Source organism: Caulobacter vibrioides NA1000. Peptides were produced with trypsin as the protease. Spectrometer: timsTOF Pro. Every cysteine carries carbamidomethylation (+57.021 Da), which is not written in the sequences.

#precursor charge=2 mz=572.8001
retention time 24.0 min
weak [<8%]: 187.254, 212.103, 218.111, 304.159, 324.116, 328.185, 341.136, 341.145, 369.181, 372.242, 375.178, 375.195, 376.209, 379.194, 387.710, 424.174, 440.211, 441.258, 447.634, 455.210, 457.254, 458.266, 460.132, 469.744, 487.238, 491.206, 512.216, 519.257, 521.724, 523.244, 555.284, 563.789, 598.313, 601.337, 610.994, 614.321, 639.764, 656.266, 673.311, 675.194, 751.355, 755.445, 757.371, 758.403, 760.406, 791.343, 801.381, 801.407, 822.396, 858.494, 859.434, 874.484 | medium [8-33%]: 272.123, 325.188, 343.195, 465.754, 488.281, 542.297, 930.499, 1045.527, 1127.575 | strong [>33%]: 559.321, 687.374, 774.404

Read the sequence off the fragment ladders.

The neutral mass calculated from the precursor m/z 572.8001 and charge 2+ is 1143.586 Da.

y series, C-terminal residue first, counted from water plus a proton (19.018):
y2 304.159: +285.141 = a gap (could be E + R, or V + W, in either order)
y3 375.195: +71.036 = A
y4 488.281: +113.086 = L/I
y5 559.321: +71.040 = A
y6 687.374: +128.053 = Q
y7 774.404: +87.030 = S
y 930.499: +156.095 = a gap (could be R, or G + V, in either order)
y 1045.527: +115.028 = D
The gap from the last y ion to the whole peptide (MH+) is 99.07, which corresponds to V

What the steps support is VD<gap 156.095>SQALA<gap 285.141>; they leave the rest open. L stands for leucine or isoleucine, which have the same mass.

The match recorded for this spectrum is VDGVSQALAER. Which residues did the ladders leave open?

- GV: calculated 156.090, observed 156.095
- ER: calculated 285.144, observed 285.141
Whole peptide: calculated 1143.588 Da, measured 1143.586.

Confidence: 99%
Ions assigned: {"304.159": "y(2)", "375.195": "y(3)", "488.281": "y(4)", "559.321": "y(5)", "687.374": "y(6)", "774.404": "y(7)", "387.710": "y(7)²⁺", "930.499": "y(9)", "465.754": "y(9)²⁺", "1045.527": "y(10)", "272.123": "b(3)", "542.297": "y(5)-NH3", "757.371": "y(7)-NH3", "379.194": "y(7)-NH3²⁺", "440.211": "b(5)-H2O", "563.789": "prec-H2O²⁺"}